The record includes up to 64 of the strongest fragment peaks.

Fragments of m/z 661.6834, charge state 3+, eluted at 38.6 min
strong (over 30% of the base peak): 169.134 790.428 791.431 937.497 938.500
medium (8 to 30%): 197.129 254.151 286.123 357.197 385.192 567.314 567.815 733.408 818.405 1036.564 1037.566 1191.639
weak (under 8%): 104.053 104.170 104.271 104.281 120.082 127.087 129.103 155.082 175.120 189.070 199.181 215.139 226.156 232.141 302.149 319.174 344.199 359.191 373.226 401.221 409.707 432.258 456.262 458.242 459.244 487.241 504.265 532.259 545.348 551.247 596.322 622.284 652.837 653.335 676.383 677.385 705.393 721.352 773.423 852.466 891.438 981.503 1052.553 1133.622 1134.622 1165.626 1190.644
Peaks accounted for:
m/z 104.05: immonium M
m/z 120.08: immonium F
m/z 175.12: y1
m/z 344.20: b7-H2O++
m/z 409.71: y8++
m/z 551.25: y5
m/z 622.28: y6
m/z 705.39: b7
m/z 721.35: y7
m/z 818.41: y8
m/z 852.47: b8
m/z 981.50: b9
m/z 1052.55: b10
m/z 1165.63: b11
Rank 1: KGYGVTVFEALPVAGGMMR
Match confidence: probable, 90%
Close rivals: none
Modifications: none
Precursor error: +8.4 ppm
Bond coverage: 9 of 18
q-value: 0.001
From protein: NADPH-dependent glutamate synthase beta chain (SAMN02745219_00786, A0A1M6CWT1)
Location: 273-291

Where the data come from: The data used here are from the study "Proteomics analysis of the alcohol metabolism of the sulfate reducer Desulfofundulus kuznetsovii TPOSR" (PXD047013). The sample derives from Desulfofundulus sp. TPOSR. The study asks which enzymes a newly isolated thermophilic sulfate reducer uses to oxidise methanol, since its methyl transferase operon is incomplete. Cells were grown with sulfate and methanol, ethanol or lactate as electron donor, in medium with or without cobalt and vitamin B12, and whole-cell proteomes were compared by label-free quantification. The digesting enzyme was trypsin. Fragment spectra were generated by HCD and measured on Orbitrap Exploris 480.